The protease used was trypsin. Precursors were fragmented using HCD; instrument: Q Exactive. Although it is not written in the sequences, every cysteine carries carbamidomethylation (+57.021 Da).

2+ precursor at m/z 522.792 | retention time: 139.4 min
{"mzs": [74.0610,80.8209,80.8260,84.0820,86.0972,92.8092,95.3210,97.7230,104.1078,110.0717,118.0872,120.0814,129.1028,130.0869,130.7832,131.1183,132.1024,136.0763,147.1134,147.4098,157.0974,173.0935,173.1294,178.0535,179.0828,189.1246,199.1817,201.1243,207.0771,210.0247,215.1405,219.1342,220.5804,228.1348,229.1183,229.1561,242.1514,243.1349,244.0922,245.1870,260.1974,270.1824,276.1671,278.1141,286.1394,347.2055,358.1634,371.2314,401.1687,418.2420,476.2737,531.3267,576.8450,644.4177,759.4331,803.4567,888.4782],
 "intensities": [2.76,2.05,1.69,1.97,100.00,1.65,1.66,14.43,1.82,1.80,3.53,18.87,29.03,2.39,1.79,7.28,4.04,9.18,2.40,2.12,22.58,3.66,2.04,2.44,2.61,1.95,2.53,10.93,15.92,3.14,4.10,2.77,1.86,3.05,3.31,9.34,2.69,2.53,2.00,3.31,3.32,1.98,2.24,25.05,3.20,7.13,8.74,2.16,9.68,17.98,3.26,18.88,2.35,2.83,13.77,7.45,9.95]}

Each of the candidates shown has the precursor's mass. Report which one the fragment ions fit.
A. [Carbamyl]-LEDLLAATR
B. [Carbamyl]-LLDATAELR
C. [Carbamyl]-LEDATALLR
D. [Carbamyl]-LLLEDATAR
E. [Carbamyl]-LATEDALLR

A fits best. b and y ions matched in the spectrum: 10 for A, 3 for B, 6 for C, 5 for D and 3 for E.

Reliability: 0.90
Fragment annotation:
74.06,imm(T)
86.10,imm(L/I)
129.10,a1
157.10,b1
173.09,internal AT
201.12,internal DL-CO
229.12,internal DL
276.17,y2
286.14,b2
347.21,y3
358.16,internal EDL
401.17,b3
418.24,y4
531.33,y5
644.42,y6
759.43,y7
888.48,y8